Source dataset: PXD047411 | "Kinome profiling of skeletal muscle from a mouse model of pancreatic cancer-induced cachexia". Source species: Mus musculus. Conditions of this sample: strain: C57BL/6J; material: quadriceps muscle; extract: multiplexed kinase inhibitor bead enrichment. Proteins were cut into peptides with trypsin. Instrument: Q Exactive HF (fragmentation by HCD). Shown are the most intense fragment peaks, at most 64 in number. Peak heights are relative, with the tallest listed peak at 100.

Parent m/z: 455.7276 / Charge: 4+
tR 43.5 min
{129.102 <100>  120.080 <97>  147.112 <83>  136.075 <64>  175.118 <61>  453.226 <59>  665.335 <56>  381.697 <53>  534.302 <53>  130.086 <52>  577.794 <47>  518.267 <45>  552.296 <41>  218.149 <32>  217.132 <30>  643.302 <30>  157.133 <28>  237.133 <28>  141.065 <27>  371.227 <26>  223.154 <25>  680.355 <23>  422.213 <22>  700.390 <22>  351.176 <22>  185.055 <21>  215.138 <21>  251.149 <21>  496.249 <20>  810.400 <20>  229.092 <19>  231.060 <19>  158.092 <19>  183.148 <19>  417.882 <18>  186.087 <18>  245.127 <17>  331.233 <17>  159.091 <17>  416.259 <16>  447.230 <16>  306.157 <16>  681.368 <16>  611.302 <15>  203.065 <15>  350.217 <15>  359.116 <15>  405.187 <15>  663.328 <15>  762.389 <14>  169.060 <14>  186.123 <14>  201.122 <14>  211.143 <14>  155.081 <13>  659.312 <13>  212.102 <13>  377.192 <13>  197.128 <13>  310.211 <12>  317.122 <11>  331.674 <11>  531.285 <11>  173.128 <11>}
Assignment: ANVHIPNDMM(ox)NHVLAK (45%) / ANVHIPNDM(ox)MNHVLAK (40%)
Localization is not certain.
Source protein: Nebulin (Neb, A0A571BF58)
Location: 5266-5281
Precursor neutral mass: 1818.881 Da
Peak assignments under the best match: 129.102 [y1-H2O], 147.112 [y1], 130.086 [y1-NH3], 518.267 [b5-NH3], 218.149 [y2], 643.302 [y11²⁺], 422.213 [b4], 351.176 [int NVH], 158.092 [a2], 186.087 [b2], 331.233 [y3], 611.302 [y11-CH4SO²⁺], 350.217 [int VHI], 405.187 [b4-NH3], 169.060 [b2-NH3], 201.122 [y2-NH3]